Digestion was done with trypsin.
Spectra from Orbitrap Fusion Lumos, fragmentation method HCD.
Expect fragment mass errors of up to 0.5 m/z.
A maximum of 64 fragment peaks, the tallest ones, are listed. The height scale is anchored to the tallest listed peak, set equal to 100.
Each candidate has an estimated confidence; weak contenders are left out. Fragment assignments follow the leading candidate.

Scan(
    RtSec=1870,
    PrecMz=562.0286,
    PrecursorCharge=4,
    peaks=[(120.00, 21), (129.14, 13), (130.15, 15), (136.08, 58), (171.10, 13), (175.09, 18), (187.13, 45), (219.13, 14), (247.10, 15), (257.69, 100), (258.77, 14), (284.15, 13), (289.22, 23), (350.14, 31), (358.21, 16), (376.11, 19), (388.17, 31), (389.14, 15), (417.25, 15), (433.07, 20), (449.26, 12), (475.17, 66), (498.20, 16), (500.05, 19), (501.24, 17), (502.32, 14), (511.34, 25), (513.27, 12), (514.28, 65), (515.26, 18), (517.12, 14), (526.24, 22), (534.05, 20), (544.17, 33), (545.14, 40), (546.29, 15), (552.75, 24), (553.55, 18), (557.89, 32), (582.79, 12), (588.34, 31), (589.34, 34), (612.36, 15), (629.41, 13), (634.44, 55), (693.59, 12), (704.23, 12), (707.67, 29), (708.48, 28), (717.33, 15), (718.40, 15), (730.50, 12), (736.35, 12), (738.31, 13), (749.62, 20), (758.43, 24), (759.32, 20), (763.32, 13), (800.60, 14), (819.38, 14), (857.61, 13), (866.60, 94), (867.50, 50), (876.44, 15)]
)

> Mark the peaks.
120.00: Imm-F | 175.09: y1 | 257.69: y4++ | 417.25: y3 | 514.28: y4 | 515.26: y4 isotope | 557.89: precursor-H2O++++ | 582.79: b9++ | 588.34: y14+++ | 612.36: b5 | 629.41: y5 | 634.44: y10++ or b10++ | 730.50: y6 | 758.43: b12++ | 866.60: b14++

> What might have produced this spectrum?
NPDRELRPWCFTTDPNKR (very high, 98%)

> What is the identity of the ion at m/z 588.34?
Identity of m/z 588.34: y14+++ - the last 14 residues (ELRPWCFTTDPNKR), charge 3+.